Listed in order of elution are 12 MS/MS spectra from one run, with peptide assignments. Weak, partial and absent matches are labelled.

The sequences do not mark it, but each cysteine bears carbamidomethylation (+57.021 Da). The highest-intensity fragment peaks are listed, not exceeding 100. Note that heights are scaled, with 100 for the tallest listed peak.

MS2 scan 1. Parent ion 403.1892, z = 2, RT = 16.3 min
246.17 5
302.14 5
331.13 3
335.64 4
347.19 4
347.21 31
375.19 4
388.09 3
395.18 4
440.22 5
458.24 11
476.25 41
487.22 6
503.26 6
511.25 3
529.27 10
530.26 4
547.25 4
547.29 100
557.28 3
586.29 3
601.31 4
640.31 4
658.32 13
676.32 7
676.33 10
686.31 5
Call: EEAETAR
How sure: 90%
Modified residues: none
Backbone bonds with an ion: 4 of 6
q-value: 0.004
Neutral mass: 804.364 Da
Peak annotations: y3 = 347.21, y4 = 476.25, y5 = 547.29, y6 = 676.33, y4-H2O = 458.24, y5-H2O = 529.27, y5-NH3 = 530.26, y6-H2O = 658.32, a3 = 302.14

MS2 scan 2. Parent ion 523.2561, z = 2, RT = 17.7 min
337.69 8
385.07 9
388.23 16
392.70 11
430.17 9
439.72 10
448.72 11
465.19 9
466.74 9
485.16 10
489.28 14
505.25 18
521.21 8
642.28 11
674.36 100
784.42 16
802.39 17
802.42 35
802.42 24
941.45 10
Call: NEQGQTVNR
How sure: 80%
Neutral mass: 1044.498 Da
Peak annotations: y3 = 388.23, y4 = 489.28, y6 = 674.36, y6++ = 337.69, y7 = 802.42, y7-H2O = 784.42, y7-H2O++ = 392.70

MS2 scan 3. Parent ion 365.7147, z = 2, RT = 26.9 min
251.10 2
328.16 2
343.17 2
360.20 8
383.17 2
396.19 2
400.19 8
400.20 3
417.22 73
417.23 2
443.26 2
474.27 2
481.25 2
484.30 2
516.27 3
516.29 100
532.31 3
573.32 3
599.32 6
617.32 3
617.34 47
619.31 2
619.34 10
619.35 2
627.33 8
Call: LTVGGGAR
How sure: 90%
Modified residues: none
Backbone bonds with an ion: 4 of 7
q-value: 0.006
Neutral mass: 729.415 Da
Peak annotations: y4 = 360.20, y5 = 417.22, y6 = 516.29, y7 = 617.34, y4-NH3 = 343.17, y5-NH3 = 400.19, y7-H2O = 599.32

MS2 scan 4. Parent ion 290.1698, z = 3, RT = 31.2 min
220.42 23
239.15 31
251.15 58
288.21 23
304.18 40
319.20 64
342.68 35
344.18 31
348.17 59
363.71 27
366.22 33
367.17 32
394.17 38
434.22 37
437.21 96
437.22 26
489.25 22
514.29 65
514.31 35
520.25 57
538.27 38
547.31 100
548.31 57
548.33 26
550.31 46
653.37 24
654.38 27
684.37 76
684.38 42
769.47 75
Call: ALHLDATK
How sure: 60%
Neutral mass: 867.488 Da
Peak annotations: y3 = 319.20, y4 = 434.22, y5 = 547.31, y6 = 684.37, y6++ = 342.68, b5 = 550.31, b3-H2O = 304.18, int. HLDA = 437.21

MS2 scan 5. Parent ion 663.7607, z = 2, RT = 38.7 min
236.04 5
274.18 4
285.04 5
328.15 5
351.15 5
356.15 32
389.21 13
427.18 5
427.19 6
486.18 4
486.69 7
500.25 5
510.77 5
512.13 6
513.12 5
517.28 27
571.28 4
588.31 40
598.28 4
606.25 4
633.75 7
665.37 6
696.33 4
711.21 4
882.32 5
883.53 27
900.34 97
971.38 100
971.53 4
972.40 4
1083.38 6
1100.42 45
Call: not identified
Neutral mass: 1325.507 Da

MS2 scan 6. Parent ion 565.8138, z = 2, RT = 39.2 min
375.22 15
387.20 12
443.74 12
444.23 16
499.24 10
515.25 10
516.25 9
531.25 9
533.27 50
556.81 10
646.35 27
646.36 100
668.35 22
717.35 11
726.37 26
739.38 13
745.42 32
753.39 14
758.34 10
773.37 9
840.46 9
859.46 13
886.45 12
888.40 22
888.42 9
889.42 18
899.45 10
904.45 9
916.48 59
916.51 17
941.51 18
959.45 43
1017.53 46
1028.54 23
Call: ITGNVIEQTR
How sure: 99%
Modified residues: none
Backbone bonds with an ion: 6 of 9
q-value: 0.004
Neutral mass: 1129.613 Da
Peak annotations: y4 = 533.27, y5 = 646.35, y6 = 745.42, y7 = 859.46, y8 = 916.48, y9 = 1017.53, y3-NH3 = 387.20, y4-H2O = 515.25, y4-NH3 = 516.25, y8-NH3 = 899.45, parent-H2O++ = 556.81

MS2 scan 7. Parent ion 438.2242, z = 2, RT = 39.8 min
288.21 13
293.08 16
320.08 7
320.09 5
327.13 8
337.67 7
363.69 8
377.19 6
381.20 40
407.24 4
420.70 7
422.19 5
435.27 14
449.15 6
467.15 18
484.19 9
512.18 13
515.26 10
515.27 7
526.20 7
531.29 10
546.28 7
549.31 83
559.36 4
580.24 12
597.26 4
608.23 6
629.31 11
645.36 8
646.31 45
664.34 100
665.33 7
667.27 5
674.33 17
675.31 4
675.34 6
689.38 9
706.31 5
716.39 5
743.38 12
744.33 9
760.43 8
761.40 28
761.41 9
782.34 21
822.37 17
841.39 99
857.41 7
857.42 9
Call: NPDNFIR
How sure: 90%
Modified residues: none
Backbone bonds with an ion: 5 of 6
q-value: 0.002
Neutral mass: 874.434 Da
Peak annotations: y2 = 288.21, y3 = 435.27, y4 = 549.31, y5 = 664.34, y6 = 761.40, y6++ = 381.20, b3 = 327.13, y6-H2O = 743.38

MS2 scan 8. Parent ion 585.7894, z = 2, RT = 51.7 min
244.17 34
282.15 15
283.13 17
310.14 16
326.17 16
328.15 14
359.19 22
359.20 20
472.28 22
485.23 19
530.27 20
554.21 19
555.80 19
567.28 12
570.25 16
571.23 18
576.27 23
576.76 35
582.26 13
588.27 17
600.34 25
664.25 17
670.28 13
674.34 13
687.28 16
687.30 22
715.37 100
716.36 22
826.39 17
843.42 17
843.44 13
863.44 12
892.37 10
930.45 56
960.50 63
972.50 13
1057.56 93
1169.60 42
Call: unassigned
Neutral mass: 1169.564 Da

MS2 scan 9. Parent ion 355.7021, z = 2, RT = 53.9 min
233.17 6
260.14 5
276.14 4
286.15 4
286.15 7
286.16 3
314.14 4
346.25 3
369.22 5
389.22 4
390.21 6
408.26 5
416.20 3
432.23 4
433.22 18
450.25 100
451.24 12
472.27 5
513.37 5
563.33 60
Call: unassigned
Neutral mass: 709.390 Da

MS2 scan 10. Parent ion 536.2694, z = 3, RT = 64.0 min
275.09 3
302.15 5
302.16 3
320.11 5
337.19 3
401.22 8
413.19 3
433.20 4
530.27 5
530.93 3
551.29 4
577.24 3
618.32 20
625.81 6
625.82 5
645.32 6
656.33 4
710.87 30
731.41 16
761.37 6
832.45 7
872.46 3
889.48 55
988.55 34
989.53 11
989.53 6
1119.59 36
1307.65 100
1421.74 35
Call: unknown
Neutral mass: 1605.786 Da

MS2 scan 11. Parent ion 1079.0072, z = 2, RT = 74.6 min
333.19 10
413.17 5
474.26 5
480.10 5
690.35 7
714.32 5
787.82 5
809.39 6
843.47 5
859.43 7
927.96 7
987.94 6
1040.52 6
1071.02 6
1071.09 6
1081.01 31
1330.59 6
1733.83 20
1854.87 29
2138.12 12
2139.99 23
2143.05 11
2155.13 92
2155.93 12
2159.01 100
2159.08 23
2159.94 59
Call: SGSAPQWLYDNTFANATSAR
How sure: 80%
Neutral mass: 2156.000 Da
Peak annotations: y3 = 333.19, y7 = 690.35, y12 = 1330.59, y16 = 1854.87, y16++ = 927.96, b7 = 714.32, b8-H2O = 809.39

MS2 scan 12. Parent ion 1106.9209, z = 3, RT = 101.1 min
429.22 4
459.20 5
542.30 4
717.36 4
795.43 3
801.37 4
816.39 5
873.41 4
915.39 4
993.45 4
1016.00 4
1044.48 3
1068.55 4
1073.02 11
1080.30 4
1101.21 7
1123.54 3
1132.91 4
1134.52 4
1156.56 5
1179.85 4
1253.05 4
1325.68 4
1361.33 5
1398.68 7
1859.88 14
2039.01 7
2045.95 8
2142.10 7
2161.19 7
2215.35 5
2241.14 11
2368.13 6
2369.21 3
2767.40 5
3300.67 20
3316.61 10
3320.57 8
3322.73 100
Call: WELLQQM[Oxidation]NVGTRPINLEPIFQGYIDSLK
How sure: 60%
Neutral mass: 3317.741 Da
Peak annotations: y7 = 795.43, y19 = 2161.19, b3 = 429.22, b4 = 542.30, b17 = 2039.01, b18++ = 1068.55

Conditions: Peptides were generated by digestion with trypsin. Acquired on timsTOF HT.